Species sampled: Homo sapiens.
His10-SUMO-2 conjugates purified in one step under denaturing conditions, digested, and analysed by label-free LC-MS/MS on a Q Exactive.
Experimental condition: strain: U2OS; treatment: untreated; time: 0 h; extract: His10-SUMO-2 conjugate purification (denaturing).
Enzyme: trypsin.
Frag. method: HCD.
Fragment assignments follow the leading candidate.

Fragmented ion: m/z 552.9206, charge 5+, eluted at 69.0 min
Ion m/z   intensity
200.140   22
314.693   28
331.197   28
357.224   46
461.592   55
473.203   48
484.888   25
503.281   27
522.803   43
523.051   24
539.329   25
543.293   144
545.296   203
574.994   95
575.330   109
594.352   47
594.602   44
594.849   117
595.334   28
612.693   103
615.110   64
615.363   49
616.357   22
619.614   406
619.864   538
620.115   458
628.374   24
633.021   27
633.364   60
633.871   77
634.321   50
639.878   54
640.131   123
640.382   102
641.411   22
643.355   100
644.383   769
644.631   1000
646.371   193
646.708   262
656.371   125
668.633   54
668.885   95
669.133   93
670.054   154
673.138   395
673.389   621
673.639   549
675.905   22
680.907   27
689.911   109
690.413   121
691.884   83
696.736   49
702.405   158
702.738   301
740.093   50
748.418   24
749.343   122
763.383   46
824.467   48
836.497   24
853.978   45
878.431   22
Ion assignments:
702.738,y19^3+ isotope
646.708,y17^3+ isotope
545.296,y9^2+
646.371,y17^3+
702.405,y19^3+
670.054,y18^3+
543.293,b5
656.371,b6
690.413,b13^2+ isotope
575.330,y15^3+ isotope
689.911,b13^2+
612.693,y16^3+
643.355,y11^2+
574.994,y15^3+
691.884,y12^2+
633.871,b12^2+ isotope
633.364,b12^2+
461.592,y12^3+
740.093,y20^3+
824.467,b8
763.383,y6
680.907,b13-H2O^2+
748.418,y13^2+
628.374,a6
836.497,b16^2+
Candidate sequences:
  ADVTRLPATIARIPPVAVRLQMSER (fairly confident, 90%)
Modified residues: none | Calculated mass: 2759.5592 Da | Precursor mass error: +2.7 ppm | Backbone bonds with an ion: 11 of 24 | From protein: Chromodomain-helicase-DNA-binding protein 4 (CHD4, Q14839) | Residues: 1866-1890 | Taxon: Homo sapiens